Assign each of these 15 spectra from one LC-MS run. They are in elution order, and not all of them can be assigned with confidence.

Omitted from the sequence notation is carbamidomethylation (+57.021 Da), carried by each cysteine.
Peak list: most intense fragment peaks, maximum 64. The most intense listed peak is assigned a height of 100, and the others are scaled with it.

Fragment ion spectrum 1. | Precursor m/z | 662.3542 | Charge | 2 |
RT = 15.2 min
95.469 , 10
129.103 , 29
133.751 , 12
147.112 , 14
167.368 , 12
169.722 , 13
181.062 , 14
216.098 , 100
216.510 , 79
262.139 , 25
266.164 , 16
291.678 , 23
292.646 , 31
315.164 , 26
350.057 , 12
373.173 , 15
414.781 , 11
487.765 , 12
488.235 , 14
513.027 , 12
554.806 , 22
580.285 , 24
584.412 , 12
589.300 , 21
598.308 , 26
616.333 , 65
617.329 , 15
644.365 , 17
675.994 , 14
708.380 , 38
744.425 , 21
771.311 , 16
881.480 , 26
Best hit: SQVQHKPKEDK
Reliability: high, 99%
Backbone bonds with an ion: 7 of 10; Measured neutral mass: 1322.694 Da; Stretches of unproven order: S1-Q2, P7-E9
Fragment matches: b2 (216.098), y5 (616.333), b6 (708.380), y1-H2O (129.103), y7 (881.480), b3 (315.164), y5-H2O (598.308), y2 (262.139), b5 (580.285), y9^2+ (554.806), b10^2+ (589.300), y6 (744.425), y3-H2O (373.173), y1 (147.112)

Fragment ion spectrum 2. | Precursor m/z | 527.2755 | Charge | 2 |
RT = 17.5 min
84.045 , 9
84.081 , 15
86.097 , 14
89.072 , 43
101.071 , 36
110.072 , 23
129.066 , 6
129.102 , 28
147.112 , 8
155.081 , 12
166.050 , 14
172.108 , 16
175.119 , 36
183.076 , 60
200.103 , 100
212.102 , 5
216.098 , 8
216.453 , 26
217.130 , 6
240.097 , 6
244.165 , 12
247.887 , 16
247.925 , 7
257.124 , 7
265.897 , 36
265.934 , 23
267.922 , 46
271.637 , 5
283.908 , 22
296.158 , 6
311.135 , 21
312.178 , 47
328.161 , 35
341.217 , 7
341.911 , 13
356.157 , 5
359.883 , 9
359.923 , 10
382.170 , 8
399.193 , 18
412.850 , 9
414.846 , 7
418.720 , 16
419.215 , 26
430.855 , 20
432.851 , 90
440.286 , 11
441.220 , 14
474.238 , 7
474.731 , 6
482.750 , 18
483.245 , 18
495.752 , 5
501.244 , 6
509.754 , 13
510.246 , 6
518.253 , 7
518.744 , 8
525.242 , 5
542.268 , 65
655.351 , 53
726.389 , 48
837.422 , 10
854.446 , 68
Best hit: AQQAITEHR
Reliability: high, 99%
Backbone bonds with an ion: 7 of 8; Measured neutral mass: 1052.536 Da; Stretches of unproven order: A1-Q2
Fragment matches: b2 (200.103), y7 (854.446), y4 (542.268), b2-NH3 (183.076), y5 (655.351), y6 (726.389), y2 (312.178), Q immonium (101.071), y1 (175.119), b3 (328.161), y7-NH3^2+ (419.215), H immonium (110.072), b3-NH3 (311.135), y8-H2O^2+ (482.750), y8-NH3^2+ (483.245), y7-H2O^2+ (418.720), a2 (172.108), L/I immonium (86.097), y3 (441.220), y7-NH3 (837.422), E-H2O immonium (84.045), b4-NH3 (382.170), internal-QQ (257.124), y4-NH3 (525.242), y4^2+ (271.637)

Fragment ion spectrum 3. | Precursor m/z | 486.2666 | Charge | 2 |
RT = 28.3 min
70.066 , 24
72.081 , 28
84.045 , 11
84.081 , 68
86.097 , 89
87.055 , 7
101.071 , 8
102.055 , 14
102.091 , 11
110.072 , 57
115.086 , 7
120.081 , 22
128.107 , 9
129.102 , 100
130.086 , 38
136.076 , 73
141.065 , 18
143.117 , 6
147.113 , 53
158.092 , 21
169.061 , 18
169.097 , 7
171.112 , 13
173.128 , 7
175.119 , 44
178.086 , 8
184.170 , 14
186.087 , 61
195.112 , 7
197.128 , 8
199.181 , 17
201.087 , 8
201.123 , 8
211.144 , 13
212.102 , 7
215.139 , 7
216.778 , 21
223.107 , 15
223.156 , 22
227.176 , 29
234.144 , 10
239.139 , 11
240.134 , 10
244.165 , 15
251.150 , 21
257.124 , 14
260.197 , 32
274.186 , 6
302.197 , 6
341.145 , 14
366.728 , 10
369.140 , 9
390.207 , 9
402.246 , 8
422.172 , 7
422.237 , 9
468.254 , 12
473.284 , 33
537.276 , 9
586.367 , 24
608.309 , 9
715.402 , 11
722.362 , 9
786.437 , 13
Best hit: ANAEIAQVR
Reliability: high, 99%
Backbone bonds with an ion: 7 of 8; Measured neutral mass: 970.519 Da; Stretches of unproven order: A1-N2
Fragment matches: L/I immonium (86.097), b2 (186.087), y1 (175.119), y4 (473.284), V immonium (72.081), y5 (586.367), a2 (158.092), b2-NH3 (169.061), b3 (257.124), E immonium (102.055), y7 (786.437), E-H2O immonium (84.045), y6 (715.402), b4-NH3 (369.140), Q immonium (101.071), y3 (402.246), N immonium (87.055), y2 (274.186)

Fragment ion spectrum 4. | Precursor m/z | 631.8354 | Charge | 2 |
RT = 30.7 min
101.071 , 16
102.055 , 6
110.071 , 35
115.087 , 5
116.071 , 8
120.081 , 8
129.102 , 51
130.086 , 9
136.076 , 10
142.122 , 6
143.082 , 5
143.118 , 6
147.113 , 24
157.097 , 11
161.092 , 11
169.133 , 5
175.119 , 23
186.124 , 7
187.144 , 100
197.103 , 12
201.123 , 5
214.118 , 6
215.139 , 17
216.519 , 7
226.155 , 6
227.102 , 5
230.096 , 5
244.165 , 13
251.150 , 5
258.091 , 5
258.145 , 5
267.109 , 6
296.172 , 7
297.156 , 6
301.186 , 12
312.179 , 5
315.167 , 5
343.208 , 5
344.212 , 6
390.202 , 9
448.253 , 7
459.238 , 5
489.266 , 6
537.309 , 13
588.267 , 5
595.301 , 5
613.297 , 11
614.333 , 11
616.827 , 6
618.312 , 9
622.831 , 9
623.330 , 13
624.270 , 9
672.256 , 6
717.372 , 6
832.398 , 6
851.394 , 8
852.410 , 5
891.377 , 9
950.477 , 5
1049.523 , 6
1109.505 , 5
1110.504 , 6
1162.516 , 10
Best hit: GRVVNISSSMGR
Reliability: fairly high, 90%
Backbone bonds with an ion: 5 of 11; Measured neutral mass: 1261.656 Da; Stretches of unproven order: G1-R2, N5-I6, S7-G11
Fragment matches: y1 (175.119), precursor-NH3^2+ (623.330), b2-NH3 (197.103), precursor-H2O^2+ (622.831), y6 (624.270), y8 (851.394), b3-NH3 (296.172), y10 (1049.523), y9 (950.477)

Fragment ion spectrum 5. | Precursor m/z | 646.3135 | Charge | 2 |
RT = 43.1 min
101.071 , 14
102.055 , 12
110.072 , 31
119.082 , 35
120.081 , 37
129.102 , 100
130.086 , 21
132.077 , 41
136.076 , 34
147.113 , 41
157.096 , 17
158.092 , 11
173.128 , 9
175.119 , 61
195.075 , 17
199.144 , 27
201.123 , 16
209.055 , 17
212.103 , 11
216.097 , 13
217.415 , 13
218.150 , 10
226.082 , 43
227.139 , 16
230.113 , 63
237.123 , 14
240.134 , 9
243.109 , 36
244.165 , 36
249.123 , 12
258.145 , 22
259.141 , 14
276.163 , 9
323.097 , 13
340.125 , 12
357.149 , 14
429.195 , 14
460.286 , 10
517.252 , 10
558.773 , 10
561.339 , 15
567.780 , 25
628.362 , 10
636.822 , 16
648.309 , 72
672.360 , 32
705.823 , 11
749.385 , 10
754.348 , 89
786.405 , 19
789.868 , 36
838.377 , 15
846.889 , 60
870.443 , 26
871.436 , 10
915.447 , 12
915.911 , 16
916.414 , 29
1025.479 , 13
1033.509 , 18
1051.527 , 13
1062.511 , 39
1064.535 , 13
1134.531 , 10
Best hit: TQFENPVEEAK
Reliability: high, 99%
Backbone bonds with an ion: 6 of 10; Measured neutral mass: 1290.612 Da; Stretches of unproven order: T1-Q2, P6-E9
Fragment matches: y1-H2O (129.102), b2 (230.113), y1 (147.113), y9 (1062.511), F immonium (120.081), y6 (672.360), y1-NH3 (130.086), y7 (786.405), y2-NH3 (201.123), Q immonium (101.071), y8 (915.447), E immonium (102.055), b2-H2O (212.103), y2 (218.150)

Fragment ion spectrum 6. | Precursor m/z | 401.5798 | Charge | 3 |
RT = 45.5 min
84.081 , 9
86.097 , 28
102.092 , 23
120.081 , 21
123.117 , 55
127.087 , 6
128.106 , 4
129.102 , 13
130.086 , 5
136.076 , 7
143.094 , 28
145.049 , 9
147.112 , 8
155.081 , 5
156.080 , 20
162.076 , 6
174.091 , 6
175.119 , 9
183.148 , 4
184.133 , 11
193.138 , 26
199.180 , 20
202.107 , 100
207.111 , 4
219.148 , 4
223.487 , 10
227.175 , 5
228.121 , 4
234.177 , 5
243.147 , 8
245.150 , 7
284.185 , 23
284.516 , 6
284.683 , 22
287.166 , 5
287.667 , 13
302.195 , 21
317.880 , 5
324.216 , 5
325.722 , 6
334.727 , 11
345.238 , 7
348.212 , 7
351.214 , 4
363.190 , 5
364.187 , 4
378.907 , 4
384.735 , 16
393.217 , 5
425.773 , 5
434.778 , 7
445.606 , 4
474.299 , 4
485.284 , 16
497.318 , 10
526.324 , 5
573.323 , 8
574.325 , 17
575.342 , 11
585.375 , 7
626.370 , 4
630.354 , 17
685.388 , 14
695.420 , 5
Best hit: GPLEPVLPKPR
Reliability: fairly high, 90%
Backbone bonds with an ion: 3 of 10; Measured neutral mass: 1201.718 Da; Stretches of unproven order: G1-P2, L3-L7, P8-P10
Fragment matches: L/I immonium (86.097), y4 (497.318), y1 (175.119), K-NH3 immonium (84.081), a2 (127.087), b2 (155.081)

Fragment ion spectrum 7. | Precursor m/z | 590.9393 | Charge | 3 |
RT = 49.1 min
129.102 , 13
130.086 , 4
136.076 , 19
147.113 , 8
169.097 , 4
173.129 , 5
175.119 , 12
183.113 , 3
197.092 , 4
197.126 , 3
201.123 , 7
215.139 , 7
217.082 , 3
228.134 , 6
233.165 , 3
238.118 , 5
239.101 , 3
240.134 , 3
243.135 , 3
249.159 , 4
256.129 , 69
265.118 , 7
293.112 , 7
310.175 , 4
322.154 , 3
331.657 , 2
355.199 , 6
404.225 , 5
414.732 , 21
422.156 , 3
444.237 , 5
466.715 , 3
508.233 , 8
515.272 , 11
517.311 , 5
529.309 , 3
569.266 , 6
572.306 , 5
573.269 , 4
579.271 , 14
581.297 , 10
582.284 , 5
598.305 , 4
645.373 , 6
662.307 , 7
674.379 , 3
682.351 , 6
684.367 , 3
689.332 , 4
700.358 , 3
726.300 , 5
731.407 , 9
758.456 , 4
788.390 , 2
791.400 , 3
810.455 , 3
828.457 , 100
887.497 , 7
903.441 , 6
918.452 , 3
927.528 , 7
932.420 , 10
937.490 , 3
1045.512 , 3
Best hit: LSEKETEDLM[+15.9949]AWM[+15.9949]R
Reliability: fairly high, 90%
Backbone bonds with an ion: 7 of 13; Measured neutral mass: 1769.796 Da; Stretches of unproven order: L1-S2, E3-D8
Fragment matches: y4 (579.271), y1 (175.119), y4-CH4SO (515.272), b8 (932.420), y3 (508.233), b2 (201.123), y5-CH4SO (662.307), a2 (173.129), y3-CH4SO (444.237), y5 (726.300), b9 (1045.512), b8^2+ (466.715), b2-H2O (183.113), y2 (322.154)

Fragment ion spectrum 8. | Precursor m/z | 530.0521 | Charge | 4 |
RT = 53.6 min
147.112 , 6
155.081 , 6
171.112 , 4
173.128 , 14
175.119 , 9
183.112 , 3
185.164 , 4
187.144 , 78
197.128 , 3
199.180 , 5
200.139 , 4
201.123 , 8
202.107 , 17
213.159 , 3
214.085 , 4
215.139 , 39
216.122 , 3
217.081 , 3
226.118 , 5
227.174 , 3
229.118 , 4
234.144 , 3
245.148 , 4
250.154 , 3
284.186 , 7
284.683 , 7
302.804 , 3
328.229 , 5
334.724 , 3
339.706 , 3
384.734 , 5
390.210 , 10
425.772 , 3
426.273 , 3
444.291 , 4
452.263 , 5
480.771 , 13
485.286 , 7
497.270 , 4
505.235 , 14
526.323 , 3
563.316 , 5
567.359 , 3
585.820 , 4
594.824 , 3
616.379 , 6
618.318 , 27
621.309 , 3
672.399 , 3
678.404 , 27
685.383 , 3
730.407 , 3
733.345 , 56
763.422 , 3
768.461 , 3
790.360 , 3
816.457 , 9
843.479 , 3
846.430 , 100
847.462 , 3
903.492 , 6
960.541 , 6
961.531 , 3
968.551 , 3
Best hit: SIAKYPVGIEVGPQPHGVLR
Reliability: fairly high, 90%
Backbone bonds with an ion: 9 of 19; Measured neutral mass: 2116.179 Da; Stretches of unproven order: S1-I2, A3-Y5, P6-G8, E10-V11, P13-Q14, P15-H16, G17-L19
Fragment matches: y6 (678.404), a2 (173.128), y9^2+ (480.771), b8 (816.457), y1 (175.119), b2 (201.123), y9 (960.541), b5 (563.316), y8^2+ (452.263), y4 (444.291), y11-H2O^2+ (585.820), b2-H2O (183.112), y11^2+ (594.824), y6^2+ (339.706)
Likely interfering peptide: TLLDIDNTR [z=2] - b2 (215.139), y3 (390.210), y4 (505.235), y5 (618.318), y6 (733.345), y7 (846.430)

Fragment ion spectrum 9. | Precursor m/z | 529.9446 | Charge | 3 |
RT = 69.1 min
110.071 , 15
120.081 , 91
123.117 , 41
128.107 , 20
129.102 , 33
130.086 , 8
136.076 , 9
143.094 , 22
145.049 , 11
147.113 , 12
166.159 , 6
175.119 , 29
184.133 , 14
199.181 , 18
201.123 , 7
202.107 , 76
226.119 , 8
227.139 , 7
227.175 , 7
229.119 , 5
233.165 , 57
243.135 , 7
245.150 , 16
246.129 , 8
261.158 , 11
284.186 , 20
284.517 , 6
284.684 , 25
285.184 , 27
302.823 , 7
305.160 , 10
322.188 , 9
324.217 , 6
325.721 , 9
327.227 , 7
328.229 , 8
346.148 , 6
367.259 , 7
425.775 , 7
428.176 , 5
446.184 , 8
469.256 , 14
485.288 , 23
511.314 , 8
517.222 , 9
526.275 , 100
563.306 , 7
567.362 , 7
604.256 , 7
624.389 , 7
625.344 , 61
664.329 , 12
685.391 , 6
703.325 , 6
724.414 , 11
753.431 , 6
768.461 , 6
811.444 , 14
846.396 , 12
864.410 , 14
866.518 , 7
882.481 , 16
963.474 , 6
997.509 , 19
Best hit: FISDKDASVVGFFR
Reliability: high, 99%
Backbone bonds with an ion: 11 of 13; Measured neutral mass: 1586.812 Da; Stretches of unproven order: F1-I2, S3-D4
Fragment matches: y4 (526.275), F immonium (120.081), y5 (625.344), a2 (233.165), y1 (175.119), y9 (997.509), y8 (882.481), b8 (864.410), y3 (469.256), y7 (811.444), y12^2+ (664.329), b8-H2O (846.396), b2 (261.158), y6 (724.414), y2-NH3 (305.160), y2 (322.188), internal-SDKD (446.184), internal-IS (201.123), y10^2+ (563.306), b9 (963.474)

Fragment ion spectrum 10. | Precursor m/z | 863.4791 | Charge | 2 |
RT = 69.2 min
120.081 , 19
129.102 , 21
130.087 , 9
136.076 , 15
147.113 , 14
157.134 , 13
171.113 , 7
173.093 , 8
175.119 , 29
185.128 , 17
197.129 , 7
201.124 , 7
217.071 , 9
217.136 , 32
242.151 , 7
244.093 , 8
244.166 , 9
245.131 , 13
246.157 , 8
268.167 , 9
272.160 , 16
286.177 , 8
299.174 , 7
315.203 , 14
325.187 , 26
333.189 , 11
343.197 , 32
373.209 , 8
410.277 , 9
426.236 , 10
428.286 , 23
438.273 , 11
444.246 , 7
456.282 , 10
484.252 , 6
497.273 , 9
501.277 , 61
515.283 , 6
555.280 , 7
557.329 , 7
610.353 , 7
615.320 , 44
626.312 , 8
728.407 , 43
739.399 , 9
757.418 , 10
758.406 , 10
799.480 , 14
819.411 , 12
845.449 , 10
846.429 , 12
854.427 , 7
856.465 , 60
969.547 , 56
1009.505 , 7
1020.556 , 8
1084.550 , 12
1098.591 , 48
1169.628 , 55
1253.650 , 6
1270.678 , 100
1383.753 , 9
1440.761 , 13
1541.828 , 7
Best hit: LATGITAELQLNPASAR
Reliability: high, 99%
Backbone bonds with an ion: 14 of 16; Measured neutral mass: 1724.944 Da; Stretches of unproven order: L1-A2, P13-A14
Fragment matches: y12 (1270.678), y5 (501.277), y8 (856.465), y9 (969.547), y11 (1169.628), y10 (1098.591), y6 (615.320), y7 (728.407), b4 (343.197), y1 (175.119), b4-H2O (325.187), a5 (428.286), b2 (185.128), internal-TGI (272.160), a4 (315.203), a2 (157.134), y3 (333.189), b5-H2O (438.273), b5 (456.282), b3-H2O (268.167), y13 (1383.753), b8-H2O (739.399), b3 (286.177), internal-AT (173.093), y2 (246.157), internal-TGIT (373.209), internal-LQ (242.151), internal-GI (171.113), y15 (1541.828), b7-H2O (610.353), b6 (557.329), y12-NH3 (1253.650), y5-NH3 (484.252)

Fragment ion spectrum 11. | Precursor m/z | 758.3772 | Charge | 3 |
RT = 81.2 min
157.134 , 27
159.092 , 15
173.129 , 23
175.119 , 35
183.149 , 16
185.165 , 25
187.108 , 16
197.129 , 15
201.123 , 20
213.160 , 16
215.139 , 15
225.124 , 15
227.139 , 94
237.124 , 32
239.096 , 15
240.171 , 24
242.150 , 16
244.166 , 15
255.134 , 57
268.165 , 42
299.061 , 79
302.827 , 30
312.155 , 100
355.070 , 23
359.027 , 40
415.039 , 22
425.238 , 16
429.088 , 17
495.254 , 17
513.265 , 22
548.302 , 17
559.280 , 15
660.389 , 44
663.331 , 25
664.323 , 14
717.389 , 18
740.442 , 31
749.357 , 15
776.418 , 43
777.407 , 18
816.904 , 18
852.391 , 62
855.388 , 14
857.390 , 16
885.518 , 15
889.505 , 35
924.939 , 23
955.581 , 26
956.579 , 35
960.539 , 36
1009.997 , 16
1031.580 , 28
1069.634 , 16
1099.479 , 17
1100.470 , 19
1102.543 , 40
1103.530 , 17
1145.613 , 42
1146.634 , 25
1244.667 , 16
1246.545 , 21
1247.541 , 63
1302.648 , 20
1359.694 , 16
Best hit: KENVVFFQQGMLPAMSFDGK
Reliability: low, 60%
Measured neutral mass: 2272.110 Da
Fragment matches: y8 (852.391), b6 (717.389), b9-NH3 (1103.530), y2-NH3 (187.108)

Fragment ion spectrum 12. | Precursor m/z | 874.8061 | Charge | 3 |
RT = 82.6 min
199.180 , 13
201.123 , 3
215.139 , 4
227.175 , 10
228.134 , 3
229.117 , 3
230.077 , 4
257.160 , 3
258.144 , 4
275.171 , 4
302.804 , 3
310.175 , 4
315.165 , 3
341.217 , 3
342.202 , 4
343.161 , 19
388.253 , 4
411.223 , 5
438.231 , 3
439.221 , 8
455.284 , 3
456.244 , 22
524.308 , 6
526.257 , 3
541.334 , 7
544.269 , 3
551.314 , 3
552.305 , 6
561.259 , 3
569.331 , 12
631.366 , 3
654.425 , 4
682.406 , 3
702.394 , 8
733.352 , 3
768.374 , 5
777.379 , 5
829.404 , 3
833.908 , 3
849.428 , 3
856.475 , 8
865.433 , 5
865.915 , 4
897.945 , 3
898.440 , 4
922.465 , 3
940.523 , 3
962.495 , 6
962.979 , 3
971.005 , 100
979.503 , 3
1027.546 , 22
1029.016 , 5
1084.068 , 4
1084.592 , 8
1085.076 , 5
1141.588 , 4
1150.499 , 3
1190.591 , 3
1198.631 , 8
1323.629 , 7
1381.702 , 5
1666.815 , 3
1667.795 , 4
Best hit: LLNDLLPFCRPGPEGQLAATALQK
Reliability: fairly high, 90%
Backbone bonds with an ion: 9 of 23; Measured neutral mass: 2621.396 Da; Stretches of unproven order: F8-A18, A19-A21, Q23-K24
Fragment matches: y18^2+ (971.005), y19^2+ (1027.546), b4 (456.244), internal-LND (343.161), a2 (199.180), b5 (569.331), b2 (227.175), y22^2+ (1198.631), b4-NH3 (439.221), a5 (541.334), y18-NH3^2+ (962.495), b5-NH3 (552.305), y2-NH3 (258.144), y20^2+ (1084.068), internal-DLL (342.202), internal-ND (230.077), y2 (275.171), y21^2+ (1141.588), y3 (388.253), b6 (682.406), internal-PFCR (561.259), y2-H2O (257.160), b4-H2O (438.231), internal-DL (229.117), b3 (341.217), internal-LN (228.134), y6 (631.366), internal-AATA (315.165), internal-DL-CO (201.123), b5-H2O (551.314), y17^2+ (922.465)

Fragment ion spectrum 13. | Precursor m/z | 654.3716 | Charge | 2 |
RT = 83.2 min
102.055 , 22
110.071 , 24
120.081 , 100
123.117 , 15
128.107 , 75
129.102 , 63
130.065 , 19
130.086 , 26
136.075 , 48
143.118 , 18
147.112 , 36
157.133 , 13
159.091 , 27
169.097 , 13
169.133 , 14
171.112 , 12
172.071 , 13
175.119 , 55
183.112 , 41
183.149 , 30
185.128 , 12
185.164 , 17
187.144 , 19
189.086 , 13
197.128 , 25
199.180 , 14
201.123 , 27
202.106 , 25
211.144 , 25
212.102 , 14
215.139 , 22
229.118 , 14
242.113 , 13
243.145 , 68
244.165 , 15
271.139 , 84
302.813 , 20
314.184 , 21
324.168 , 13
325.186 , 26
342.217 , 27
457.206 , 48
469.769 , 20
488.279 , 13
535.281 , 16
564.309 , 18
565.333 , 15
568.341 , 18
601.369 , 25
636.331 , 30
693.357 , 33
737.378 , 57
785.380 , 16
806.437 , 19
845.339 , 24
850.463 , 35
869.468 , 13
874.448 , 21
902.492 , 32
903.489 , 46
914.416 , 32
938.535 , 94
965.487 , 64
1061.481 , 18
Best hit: GGGVVPYLGTFLK
Reliability: fairly high, 90%
Backbone bonds with an ion: 5 of 12; Measured neutral mass: 1306.729 Da; Stretches of unproven order: P6-L8, G9-L12
Fragment matches: F immonium (120.081), y8 (938.535), b4 (271.139), a4 (243.145), y1-H2O (129.102), Y immonium (136.075), y1 (147.112), y1-NH3 (130.086), y8^2+ (469.769), y5 (565.333), b3 (172.071)
Likely interfering peptide: SESIRPDEFPLEIFER [z=3] - y1 (175.119), y4 (564.309), y5 (693.357), b7 (785.380), y6 (806.437), y7 (903.489), b8 (914.416), b9 (1061.481)

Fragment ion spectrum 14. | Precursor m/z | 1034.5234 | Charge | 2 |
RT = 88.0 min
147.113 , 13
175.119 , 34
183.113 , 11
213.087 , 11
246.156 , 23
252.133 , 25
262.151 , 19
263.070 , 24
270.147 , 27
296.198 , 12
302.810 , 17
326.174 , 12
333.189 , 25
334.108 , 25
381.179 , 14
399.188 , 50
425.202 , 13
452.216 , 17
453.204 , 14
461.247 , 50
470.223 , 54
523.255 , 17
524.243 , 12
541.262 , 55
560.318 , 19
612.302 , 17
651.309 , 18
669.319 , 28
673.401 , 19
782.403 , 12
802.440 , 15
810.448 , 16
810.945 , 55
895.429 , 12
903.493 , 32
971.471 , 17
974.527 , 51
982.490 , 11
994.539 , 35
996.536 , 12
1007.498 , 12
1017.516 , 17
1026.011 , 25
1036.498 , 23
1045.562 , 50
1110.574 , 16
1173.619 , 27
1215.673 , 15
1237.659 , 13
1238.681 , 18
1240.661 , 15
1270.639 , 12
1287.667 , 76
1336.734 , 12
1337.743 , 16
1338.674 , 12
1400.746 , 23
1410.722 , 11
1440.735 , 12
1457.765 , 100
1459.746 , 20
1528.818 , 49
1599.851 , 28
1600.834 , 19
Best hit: EGFDPSVVKDPLFYLDAR
Reliability: fairly high, 90%
Backbone bonds with an ion: 6 of 17; Measured neutral mass: 2067.032 Da; Stretches of unproven order: E1-D4, P5-V7, K9-D10, P11-D16
Fragment matches: y8 (994.539), y1 (175.119), precursor-NH3^2+ (1026.011), y2 (246.156), y11 isotope (1337.743), y14^2+ (810.448), y10 (1237.659), y11 (1336.734)

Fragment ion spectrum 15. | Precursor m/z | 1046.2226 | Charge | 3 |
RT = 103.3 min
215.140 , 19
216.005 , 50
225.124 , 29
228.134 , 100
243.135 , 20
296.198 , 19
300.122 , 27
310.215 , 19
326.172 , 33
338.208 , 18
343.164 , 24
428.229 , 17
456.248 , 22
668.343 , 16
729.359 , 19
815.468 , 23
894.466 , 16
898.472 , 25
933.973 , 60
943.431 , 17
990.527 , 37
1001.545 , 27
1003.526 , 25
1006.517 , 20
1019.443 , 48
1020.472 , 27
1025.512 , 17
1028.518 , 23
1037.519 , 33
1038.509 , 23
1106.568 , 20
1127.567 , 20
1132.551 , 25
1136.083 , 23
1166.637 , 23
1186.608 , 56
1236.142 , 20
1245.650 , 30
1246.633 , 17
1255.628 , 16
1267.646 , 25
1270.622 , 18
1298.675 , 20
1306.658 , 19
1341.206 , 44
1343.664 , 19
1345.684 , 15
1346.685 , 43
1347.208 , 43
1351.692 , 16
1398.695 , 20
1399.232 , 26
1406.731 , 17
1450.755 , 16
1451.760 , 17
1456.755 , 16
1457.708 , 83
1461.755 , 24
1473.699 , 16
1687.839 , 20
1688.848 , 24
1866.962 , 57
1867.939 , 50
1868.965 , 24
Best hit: INIDPLVTYQLPFNQLHEALELFHSGK
Reliability: fairly high, 90%
Backbone bonds with an ion: 11 of 26; Measured neutral mass: 3135.646 Da; Stretches of unproven order: I1-N2, P5-L6, Y9-Q10, P12-L16, H17-E18, A19-F23, H24-K27
Fragment matches: b2 (228.134), y16^2+ (933.973), y16 (1866.962), y20^2+ (1186.608), y23^2+ (1341.206), b23-NH3^2+ (1346.685), y17^2+ (990.527), internal-IDP (326.172), y9 (1001.545), y11 (1267.646), internal-NID (343.164), y19^2+ (1136.083), b4 (456.248), y19-NH3^2+ (1127.567), y21^2+ (1236.142), y24^2+ (1398.695), internal-PLV (310.215), y4 (428.229)

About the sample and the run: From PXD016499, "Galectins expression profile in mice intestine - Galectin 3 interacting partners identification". This one is from Mus musculus. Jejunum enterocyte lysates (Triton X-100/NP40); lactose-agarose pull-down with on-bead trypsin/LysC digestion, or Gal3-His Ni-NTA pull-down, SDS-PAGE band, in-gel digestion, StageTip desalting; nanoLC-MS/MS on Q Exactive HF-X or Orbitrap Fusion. The enzyme used for digestion was trypsin. Ions fragmented via HCD.